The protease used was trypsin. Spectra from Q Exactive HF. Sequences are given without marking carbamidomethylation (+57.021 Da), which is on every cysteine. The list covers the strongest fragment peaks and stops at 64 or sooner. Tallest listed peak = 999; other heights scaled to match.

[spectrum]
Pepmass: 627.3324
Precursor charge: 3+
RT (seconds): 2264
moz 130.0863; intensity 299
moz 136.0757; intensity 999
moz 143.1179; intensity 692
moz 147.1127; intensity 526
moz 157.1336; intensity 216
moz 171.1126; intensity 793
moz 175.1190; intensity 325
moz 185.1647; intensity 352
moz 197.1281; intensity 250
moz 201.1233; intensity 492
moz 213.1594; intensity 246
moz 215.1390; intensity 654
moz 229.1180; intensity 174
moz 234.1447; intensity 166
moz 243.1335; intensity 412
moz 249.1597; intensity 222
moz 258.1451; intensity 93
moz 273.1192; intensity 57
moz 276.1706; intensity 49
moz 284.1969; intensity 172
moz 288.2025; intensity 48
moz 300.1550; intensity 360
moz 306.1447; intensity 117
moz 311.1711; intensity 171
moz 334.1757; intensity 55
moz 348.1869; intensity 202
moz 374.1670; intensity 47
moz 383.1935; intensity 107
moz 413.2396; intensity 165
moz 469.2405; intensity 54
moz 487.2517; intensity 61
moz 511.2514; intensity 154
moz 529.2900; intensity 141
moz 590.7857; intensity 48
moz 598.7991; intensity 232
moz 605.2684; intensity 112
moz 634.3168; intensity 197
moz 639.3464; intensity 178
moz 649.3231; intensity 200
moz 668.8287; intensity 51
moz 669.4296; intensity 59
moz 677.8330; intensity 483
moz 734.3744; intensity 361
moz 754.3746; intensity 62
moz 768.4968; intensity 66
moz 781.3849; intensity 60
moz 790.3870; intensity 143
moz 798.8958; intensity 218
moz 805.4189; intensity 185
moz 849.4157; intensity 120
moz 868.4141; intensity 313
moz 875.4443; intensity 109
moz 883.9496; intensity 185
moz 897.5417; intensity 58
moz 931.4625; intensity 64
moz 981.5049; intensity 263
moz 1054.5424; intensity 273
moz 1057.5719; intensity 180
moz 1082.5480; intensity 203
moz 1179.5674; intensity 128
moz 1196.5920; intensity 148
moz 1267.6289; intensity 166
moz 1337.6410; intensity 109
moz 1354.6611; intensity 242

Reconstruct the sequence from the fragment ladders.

A precursor at m/z 627.3324 with charge 3+ means a neutral mass of 1878.975 Da.

y series, C-terminal residue first, counted from water plus a proton (19.018):
y1 147.1127: +128.0949 = K
y2 234.1447: +87.0320 = S
y3 348.1869: +114.0422 = N
y4 511.2514: +163.0645 = Y
y5 639.3464: +128.0950 = K
y6 754.3746: +115.0282 = D
y7 868.4141: +114.0395 = N
y8 981.5049: +113.0908 = L/I
y9 1082.5480: +101.0431 = T
y10 1196.5920: +114.0440 = N
y11 1267.6289: +71.0369 = A
y12 1354.6611: +87.0322 = S
Last y ion to MH+: 525.32 = an unread stretch

The b ions, taken from the N-terminus, build up from a proton (1.007):
b2 171.1126: +170.1053 = tentatively A + V, or G + L/I, order unknown
b3 284.1969: +113.0843 = L/I
b4 413.2396: +129.0427 = E

Given the precursor mass, the b ion at 413.2396 and the y ion at 1354.6611 break bonds that are 113.09 apart: L/I

Putting the steps together: <170.1053>LELSANTLNDKYNSK. This is not a full sequence. Leu and Ile weigh the same, so both are written L.

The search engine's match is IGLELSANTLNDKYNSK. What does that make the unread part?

IG weighs 170.106, for the gap of 170.1053.
Peptide mass: 1878.969 Da (calculated).

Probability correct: 99%
Fragment assignments:
- 136.0757: immonium Y
- 171.1126: b2
- 143.1179: a2
- 215.1390: int. TL
- 147.1127: y1
- 201.1233: int. LS
- 677.8330: y12^2+
- 243.1335: int. LE
- 734.3744: y13^2+
- 300.1550: int. GLE
- 868.4141: y7
- 130.0863: y1-17
- 981.5049: y8
- 197.1281: int. TL-18
- 1354.6611: y12
- 598.7991: y10^2+
- 798.8958: y14^2+
- 1082.5480: y9
- 348.1869: y3
- 634.3168: y11^2+
- 883.9496: y16^2+
- 639.3464: y5
- 284.1969: b3
- 311.1711: y5-18^2+
- 1267.6289: y11
- 234.1447: y2
- 413.2396: b4
- 511.2514: y4
- 1196.5920: y10
- 790.3870: y14-17^2+
- 1179.5674: y10-17
- 875.4443: y16-17^2+
- 1337.6410: y12-17
- 754.3746: y6
- 273.1192: int. SAN
- 668.8287: y12-18^2+
- 374.1670: int. SANT